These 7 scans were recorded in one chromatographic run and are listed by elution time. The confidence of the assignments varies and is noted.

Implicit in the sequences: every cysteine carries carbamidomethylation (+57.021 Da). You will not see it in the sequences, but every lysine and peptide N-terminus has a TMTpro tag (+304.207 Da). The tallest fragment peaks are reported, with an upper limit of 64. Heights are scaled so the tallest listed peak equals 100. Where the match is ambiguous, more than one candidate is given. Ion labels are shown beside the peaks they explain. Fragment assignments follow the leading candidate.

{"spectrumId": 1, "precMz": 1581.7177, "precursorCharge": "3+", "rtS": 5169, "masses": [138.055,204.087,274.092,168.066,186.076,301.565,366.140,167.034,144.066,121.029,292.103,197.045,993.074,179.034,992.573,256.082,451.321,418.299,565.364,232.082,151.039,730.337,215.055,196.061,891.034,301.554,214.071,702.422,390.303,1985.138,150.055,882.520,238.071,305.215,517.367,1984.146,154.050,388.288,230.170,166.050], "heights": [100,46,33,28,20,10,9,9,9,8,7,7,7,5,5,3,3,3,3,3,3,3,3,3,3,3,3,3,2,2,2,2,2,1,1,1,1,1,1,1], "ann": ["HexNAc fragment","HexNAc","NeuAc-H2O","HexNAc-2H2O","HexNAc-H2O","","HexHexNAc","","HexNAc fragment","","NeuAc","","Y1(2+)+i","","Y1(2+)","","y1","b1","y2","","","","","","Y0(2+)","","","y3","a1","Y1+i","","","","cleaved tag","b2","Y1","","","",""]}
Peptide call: LVNSTFLHNK, glycosylated (about 2961 Da of glycan, composition uncertain), taking the precursor as the M+1 isotope peak [90%]

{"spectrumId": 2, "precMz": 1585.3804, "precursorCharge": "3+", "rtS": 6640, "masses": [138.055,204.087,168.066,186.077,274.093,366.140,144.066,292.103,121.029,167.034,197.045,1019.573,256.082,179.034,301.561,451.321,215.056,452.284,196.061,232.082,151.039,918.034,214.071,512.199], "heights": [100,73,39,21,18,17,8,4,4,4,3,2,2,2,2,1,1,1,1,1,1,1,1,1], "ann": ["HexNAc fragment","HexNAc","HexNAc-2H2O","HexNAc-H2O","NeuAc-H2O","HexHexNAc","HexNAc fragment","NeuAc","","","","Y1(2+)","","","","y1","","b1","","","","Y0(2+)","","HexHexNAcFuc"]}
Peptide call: FIN[+2919.0419]STFLEQK [90%]
Elemental formula: C185[13C]14H319N23[15N]4O103; Theoretical neutral mass: 4753.0905 Da; Protein: Synaptic vesicle glycoprotein 2B (Sv2b, Q8BG39)

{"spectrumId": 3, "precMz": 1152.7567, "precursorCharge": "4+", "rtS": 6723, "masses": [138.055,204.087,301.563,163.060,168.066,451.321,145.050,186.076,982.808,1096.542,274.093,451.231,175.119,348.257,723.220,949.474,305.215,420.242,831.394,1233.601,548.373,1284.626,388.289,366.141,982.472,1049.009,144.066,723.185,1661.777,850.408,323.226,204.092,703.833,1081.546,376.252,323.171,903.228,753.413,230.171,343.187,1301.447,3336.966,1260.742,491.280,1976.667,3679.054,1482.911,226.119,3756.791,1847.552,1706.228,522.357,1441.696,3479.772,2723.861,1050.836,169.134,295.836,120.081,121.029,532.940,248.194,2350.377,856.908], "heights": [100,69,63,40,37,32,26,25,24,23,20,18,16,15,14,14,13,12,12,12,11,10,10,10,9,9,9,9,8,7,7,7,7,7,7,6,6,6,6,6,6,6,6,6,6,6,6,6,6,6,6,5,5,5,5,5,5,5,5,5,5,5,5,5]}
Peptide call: none found

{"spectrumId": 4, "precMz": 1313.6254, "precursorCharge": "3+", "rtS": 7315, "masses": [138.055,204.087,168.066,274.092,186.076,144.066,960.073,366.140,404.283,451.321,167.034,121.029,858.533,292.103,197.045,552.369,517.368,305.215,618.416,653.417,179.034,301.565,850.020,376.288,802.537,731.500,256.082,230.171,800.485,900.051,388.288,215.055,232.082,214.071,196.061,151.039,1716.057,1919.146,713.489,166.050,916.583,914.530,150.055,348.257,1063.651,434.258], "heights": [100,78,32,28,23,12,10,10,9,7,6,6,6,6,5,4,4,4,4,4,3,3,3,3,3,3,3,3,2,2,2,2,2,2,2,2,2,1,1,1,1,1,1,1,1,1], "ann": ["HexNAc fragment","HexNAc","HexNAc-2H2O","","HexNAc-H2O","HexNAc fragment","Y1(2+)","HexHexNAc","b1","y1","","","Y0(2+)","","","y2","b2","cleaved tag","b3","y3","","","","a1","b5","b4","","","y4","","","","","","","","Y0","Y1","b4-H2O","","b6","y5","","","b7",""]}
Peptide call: VLTLANFTTK with an N-glycan of about 2223 Da, composition not settled [90%]

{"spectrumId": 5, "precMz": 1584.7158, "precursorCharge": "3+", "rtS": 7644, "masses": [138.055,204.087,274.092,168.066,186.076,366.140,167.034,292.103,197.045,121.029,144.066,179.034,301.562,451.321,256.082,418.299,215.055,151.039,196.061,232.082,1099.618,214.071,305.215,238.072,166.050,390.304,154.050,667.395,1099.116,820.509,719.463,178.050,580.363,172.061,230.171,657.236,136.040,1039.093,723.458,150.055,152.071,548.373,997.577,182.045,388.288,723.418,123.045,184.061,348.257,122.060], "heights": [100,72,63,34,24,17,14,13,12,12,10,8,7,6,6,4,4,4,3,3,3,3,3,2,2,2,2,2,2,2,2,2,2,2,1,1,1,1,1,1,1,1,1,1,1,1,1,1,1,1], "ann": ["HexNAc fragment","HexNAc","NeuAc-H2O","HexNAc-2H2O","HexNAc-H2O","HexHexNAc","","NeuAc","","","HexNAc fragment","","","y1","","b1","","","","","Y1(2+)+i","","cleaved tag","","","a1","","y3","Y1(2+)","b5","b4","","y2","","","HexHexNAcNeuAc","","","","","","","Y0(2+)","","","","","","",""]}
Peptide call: ISTLTFFNVSEK carrying about 2758 Da of N-glycan of unsettled composition [90%]

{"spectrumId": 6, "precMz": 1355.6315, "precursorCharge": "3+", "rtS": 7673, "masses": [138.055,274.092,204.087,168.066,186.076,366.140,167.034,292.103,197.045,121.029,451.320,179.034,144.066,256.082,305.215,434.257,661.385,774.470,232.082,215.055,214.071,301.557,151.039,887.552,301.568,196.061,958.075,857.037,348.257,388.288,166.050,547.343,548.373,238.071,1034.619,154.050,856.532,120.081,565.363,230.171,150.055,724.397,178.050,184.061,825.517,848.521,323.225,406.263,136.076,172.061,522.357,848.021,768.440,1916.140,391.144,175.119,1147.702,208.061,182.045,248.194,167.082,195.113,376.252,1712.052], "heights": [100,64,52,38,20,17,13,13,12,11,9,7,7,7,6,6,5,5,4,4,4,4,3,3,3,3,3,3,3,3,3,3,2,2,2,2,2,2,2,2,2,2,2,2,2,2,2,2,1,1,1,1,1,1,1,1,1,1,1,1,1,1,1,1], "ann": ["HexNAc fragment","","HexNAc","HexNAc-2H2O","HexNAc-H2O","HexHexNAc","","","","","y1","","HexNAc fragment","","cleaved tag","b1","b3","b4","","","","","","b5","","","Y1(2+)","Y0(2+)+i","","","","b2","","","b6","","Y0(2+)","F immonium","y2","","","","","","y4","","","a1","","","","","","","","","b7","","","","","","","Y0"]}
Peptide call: ELNILFLNK carrying about 2353 Da of N-glycan of unsettled composition [90%]

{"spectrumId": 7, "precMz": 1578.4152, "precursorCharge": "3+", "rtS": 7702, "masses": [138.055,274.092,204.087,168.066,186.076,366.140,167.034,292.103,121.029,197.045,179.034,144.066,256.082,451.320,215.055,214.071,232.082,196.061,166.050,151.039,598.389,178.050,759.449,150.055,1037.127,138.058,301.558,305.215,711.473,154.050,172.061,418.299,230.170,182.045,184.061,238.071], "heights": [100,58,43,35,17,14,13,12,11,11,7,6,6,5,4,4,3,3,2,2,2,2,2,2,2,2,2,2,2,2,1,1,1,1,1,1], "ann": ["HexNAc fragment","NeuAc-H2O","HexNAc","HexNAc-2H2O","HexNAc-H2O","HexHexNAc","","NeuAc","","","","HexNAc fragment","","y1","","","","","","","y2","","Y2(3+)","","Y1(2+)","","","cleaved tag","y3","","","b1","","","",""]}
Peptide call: LGVTNASLVLFK plus an N-glycan near 2862 Da; its composition is open, taking the precursor as the M+1 isotope peak [90%]

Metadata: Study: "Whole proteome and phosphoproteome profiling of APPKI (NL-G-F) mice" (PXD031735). Sampled organism(s): Mus musculus. Sample conditions: material: brain. Digestion: trypsin. Spectra were recorded on Q Exactive HF using HCD fragmentation.